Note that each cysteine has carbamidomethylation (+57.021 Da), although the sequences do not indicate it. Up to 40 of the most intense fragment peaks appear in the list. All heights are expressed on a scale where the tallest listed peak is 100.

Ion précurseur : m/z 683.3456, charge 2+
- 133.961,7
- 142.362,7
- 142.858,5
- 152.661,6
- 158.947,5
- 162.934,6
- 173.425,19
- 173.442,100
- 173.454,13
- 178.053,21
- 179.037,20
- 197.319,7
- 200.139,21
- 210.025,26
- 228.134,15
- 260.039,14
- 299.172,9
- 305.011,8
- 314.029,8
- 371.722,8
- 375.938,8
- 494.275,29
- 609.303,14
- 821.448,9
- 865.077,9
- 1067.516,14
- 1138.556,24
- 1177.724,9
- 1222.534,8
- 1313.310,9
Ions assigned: {"y4": 494.28, "y5": 609.30, "y7": 821.45, "y9": 1067.52, "y10": 1138.56, "b2": 228.13, "b3": 299.17, "a2": 200.14}
Best hit: NIAMDVLN(+0.98)YVGR [fairly high, 90%]
Modified residues: deamidation on N8
Chemical formula: C59H96N16O19S
Mass error: +0.6 ppm
Explained intensity: 29%
Cleavages seen: 5 of 11
Protein's organism: Mus musculus
Neutral mass: 1364.677 Da
Stretches of unproven order: N1-I2, M4-D5, V6-L7, Y9-R12

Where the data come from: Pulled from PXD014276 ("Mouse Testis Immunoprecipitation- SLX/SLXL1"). Taxonomy: Mus musculus. Protein digestion was performed with trypsin. Peptides were fragmented with HCD.